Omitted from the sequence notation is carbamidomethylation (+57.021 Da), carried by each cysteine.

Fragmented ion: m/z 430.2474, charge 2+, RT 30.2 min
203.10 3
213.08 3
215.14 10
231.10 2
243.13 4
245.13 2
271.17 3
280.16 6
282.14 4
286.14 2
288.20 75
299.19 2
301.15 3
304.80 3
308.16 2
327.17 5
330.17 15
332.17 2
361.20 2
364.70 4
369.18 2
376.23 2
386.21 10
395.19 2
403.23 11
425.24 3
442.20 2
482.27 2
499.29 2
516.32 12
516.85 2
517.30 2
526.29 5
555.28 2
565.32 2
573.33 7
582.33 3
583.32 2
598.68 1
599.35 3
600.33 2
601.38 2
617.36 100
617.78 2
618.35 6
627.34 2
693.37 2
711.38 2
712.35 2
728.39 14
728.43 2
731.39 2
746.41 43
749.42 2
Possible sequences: {"LETLDIR": 0.50, "LETLDLR": 0.50}
These differ only by I and L, which have the same mass.
Observed mass: 858.480 Da
Peak assignments for the first candidate:
ion	m/z
a_2	215.14
int(ET)	231.10
b_2	243.13
y_2	288.20
int(TLD)	330.17
y_6-H2O^2	364.70
y_3-NH3	386.21
y_3	403.23
y_4	516.32
y_5-H2O	599.35
y_5-NH3	600.33
y_5	617.36
y_6-H2O	728.39
y_6	746.41

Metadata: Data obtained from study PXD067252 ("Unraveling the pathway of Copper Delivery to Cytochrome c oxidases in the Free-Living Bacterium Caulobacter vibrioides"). Species: Caulobacter vibrioides NA1000. Conditions of this sample: strain: NA1000; material: whole cells. Protease used: trypsin. Which instrument? timsTOF Pro.